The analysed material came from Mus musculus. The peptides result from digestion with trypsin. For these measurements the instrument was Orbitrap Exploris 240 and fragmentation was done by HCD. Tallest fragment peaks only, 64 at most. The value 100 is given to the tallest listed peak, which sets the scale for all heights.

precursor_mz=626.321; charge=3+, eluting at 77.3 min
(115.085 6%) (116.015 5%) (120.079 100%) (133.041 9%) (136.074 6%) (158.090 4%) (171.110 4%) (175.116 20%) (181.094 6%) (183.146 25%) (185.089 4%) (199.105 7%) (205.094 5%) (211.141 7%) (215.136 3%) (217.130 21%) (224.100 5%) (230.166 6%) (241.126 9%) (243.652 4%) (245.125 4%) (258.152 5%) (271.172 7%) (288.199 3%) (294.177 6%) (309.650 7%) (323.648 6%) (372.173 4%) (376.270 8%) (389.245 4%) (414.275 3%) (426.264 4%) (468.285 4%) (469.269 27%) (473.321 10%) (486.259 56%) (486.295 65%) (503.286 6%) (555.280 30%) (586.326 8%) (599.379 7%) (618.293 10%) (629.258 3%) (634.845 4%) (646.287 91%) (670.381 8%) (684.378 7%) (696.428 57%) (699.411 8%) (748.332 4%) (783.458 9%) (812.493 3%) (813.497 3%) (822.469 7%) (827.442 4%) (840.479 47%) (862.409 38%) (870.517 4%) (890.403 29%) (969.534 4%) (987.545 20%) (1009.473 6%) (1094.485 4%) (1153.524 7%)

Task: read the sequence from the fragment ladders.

The 3+ precursor ion, m/z 626.321, has neutral mass 1875.941 Da.

y fragments, read from the C-terminus, starting with one water and one proton (19.018):
y1 175.116: +156.098 = R
y2 288.199: +113.083 = L/I
y3 389.245: +101.046 = T
y4 486.295: +97.050 = P
y5 599.379: +113.084 = L/I
y6 696.428: +97.049 = P
y7 783.458: +87.030 = S
y8 840.479: +57.021 = G
y9 987.545: +147.066 = F
What remains between the final y ion and the whole peptide (MH+)? 889.40 = an unread stretch

Here is the b series, read from the N-terminus and starting from a proton (1.007):
b2 258.152: +257.145 = a gap that may be R + T (this step gives no order)
b4 486.259: +228.107 = a gap that may be D + L/I, or E + V, or M + P (this step gives no order)
b5 646.287: +160.028 = C(+57.02)
b7 890.403: +244.116 = a gap that may be F + P, or L/I + M (this step gives no order)
b9 1094.485: +204.082 = a gap that may be F + G (this step gives no order)

Combined: [257.145 Da][228.107 Da]C[Carbamidomethyl][244.116 Da]FGSPLPTLR. These steps give only the mass of each gap. Read L as L or I.

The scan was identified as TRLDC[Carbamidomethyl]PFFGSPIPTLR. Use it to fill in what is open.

TR weighs 257.149, for the gap of 257.145.
LD weighs 228.111, for the gap of 228.107.
PF weighs 244.121, for the gap of 244.116.
Whole peptide: calculated 1875.967 Da, measured 1875.941.

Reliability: 99%
Peak identities:
| m/z | ion |
|---|---|
| 120.079 | imm. F |
| 133.041 | imm. C(cam) |
| 158.090 | y1-NH3+ |
| 171.110 | int. PT-CO |
| 175.116 | y1+ |
| 181.094 | int. PT-H2O |
| 183.146 | int. PI-CO |
| 185.089 | int. SP |
| 199.105 | int. PT |
| 205.094 | int. FG |
| 211.141 | int. PI |
| 215.136 | int. TL |
| 217.130 | int. PF-CO |
| 241.126 | b2-NH3+ |
| 243.652 | y4++ |
| 245.125 | int. PF |
| 258.152 | b2+ |
| 271.172 | y2-NH3+ |
| 288.199 | y2+ |
| 323.648 | b5++ |
| 372.173 | b6++ |
| 389.245 | y3+ |
| 468.285 | y4-H2O+ |
| 469.269 | y4-NH3+ |
| 486.259 | b4+ |
| 486.295 | y4+ |
| 599.379 | y5+ |
| 618.293 | a5+ |
| 629.258 | b5-NH3+ |
| 646.287 | b5+ |
| 696.428 | y6+ |
| 783.458 | y7+ |
| 822.469 | y8-H2O+ |
| 840.479 | y8+ |
| 862.409 | a7+ |
| 890.403 | b7+ |
| 969.534 | y9-H2O+ |
| 987.545 | y9+ |
| 1094.485 | b9+ |